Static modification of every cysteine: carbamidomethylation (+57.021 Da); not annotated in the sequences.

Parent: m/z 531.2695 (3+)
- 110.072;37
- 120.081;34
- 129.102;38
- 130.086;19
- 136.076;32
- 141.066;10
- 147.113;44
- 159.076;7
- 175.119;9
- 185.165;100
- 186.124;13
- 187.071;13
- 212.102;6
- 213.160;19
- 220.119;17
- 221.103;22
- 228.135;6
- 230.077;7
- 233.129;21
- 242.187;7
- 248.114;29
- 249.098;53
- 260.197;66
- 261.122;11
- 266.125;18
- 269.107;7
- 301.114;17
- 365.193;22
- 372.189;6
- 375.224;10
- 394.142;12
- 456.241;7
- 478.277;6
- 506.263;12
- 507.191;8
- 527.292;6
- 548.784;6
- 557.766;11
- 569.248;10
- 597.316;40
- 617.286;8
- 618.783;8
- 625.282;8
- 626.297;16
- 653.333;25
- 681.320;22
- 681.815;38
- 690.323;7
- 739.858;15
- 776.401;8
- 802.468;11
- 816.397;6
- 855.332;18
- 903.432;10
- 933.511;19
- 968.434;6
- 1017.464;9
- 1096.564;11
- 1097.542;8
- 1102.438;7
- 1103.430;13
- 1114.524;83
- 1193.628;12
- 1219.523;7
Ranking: unidentified
Neutral mass: 1590.787 Da

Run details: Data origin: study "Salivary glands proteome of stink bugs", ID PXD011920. Salivary glands of four mature females per species dissected, sonicated in extraction buffer, centrifuged; reduced, alkylated, 2D Clean-Up Kit, in-solution trypsin digestion; nanoLC-ESI Q Exactive Plus, positive mode. Conditions of this sample: material: salivary glands (mature females); extract: soluble protein, trypsin digest. Digestion of the proteins employed trypsin. The measurements were made on Q Exactive Plus.